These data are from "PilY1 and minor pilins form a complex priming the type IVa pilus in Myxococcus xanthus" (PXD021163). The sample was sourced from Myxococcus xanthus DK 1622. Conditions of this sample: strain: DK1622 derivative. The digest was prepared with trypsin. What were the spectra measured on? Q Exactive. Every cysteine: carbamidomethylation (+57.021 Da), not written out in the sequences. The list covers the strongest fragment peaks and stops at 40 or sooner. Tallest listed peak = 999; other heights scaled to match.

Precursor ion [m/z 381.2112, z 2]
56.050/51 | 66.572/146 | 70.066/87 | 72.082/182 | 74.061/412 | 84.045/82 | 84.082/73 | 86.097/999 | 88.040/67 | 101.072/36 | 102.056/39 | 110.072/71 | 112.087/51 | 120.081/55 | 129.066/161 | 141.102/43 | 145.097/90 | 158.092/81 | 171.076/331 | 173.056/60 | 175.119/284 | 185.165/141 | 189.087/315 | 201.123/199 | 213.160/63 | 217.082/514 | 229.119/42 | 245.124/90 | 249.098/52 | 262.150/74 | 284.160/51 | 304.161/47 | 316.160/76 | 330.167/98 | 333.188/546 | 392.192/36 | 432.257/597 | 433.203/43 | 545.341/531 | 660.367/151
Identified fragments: 72.08 is V immonium | 74.06 is a1 | 86.10 is L/I immonium | 88.04 is D immonium | 112.09 is R-17 immonium | 158.09 is y1-17 | 175.12 is y1 | 185.17 is internal LV-28 | 189.09 is a2 | 201.12 is internal DL-28 | 213.16 is internal LV | 217.08 is b2 | 229.12 is internal DL | 245.12 is y2-17 | 262.15 is y2 | 316.16 is y3-17 | 330.17 is b3 | 333.19 is y3 | 432.26 is y4 | 545.34 is y5 | 660.37 is y6
Rank 1: TDLVASR
P(correct): 0.99
Mods: none | Formula: C31H56N10O12 | Monoisotopic mass: 760.4079 Da | Mass error: -0.1 ppm | Intensity explained: 78% | Organism: Myxococcus xanthus | Residues whose order the peaks leave open: none